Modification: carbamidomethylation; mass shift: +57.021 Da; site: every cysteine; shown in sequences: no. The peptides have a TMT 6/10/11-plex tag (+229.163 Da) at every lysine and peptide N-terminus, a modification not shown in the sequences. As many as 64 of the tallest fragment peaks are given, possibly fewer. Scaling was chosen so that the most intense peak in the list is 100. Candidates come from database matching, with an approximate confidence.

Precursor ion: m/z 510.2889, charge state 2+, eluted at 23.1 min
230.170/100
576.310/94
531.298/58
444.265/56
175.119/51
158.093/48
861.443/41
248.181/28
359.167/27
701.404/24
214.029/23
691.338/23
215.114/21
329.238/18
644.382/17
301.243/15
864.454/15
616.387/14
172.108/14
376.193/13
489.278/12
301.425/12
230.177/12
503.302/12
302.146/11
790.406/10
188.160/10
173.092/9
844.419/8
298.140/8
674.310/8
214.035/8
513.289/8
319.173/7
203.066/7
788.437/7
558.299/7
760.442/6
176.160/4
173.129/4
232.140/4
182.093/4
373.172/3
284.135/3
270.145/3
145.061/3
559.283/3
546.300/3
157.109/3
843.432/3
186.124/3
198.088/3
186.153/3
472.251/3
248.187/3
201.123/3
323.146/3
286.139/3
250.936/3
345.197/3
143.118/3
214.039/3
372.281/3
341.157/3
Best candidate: VDSIGSGR, confident, 99%
Mods: only the fixed ones
Monoisotopic mass: 1018.5610 Da
Share of listed intensity explained: 73%
Cleavages seen: 7 of 7
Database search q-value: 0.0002
Protein: Arf-GAP with GTPase, ANK repeat and PH domain-containing protein 3 (Agap3, Q8VHH5)
Position in protein: 393-400
Residues whose order the peaks leave open: none
Fragment matches:
230.170/100 [intact tag]
576.310/94 [y6+]
531.298/58 [b3+]
444.265/56 [b2+]
175.119/51 [y1+]
158.093/48 [y1-NH3+]
861.443/41 [none]
248.181/28 [none]
359.167/27 [y4-NH3+]
701.404/24 [b5+]
214.029/23 [none]
691.338/23 [y7+]
215.114/21 [y2-NH3+]
329.238/18 [b1+]
644.382/17 [b4+]
301.243/15 [a1+]
864.454/15 [none]
616.387/14 [a4+]
172.108/14 [none]
376.193/13 [y4+]
489.278/12 [y5+]
301.425/12 [none]
230.177/12 [none]
503.302/12 [a3+]
302.146/11 [y3-NH3+]
790.406/10 [none]
188.160/10 [none]
173.092/9 [none]
844.419/8 [none]
298.140/8 [none]
674.310/8 [y7-NH3+]
214.035/8 [none]
513.289/8 [b3-H2O+]
319.173/7 [y3+]
203.066/7 [int. DS]
788.437/7 [b6+]
558.299/7 [y6-H2O+]
760.442/6 [a6+]
176.160/4 [none]
173.129/4 [int. SI-CO]
232.140/4 [y2+]
182.093/4 [none]
373.172/3 [int. DSIG]
284.135/3 [none]
270.145/3 [none]
145.061/3 [int. GS]
559.283/3 [y6-NH3+]
546.300/3 [none]
157.109/3 [y1-H2O+]
843.432/3 [none]
186.124/3 [none]
198.088/3 [none]
186.153/3 [none]
472.251/3 [y5-NH3+]
248.187/3 [none]
201.123/3 [int. SI]
323.146/3 [none]
286.139/3 [none]
250.936/3 [none]
345.197/3 [none]
143.118/3 [none]
214.039/3 [none]
372.281/3 [none]
341.157/3 [none]

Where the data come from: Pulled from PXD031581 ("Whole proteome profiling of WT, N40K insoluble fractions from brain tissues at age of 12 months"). The sample was prepared from Mus musculus. Recorded for this sample: run type: fraction series; material: hippocampus; time: 12 months of age; extract: RIPA-insoluble fraction (8 M urea, 2% SDS); tmt mix: wild type and N40K transgenic; fraction: 36. The digest was prepared with trypsin. The spectra come from Q Exactive HF, and fragmentation was by HCD.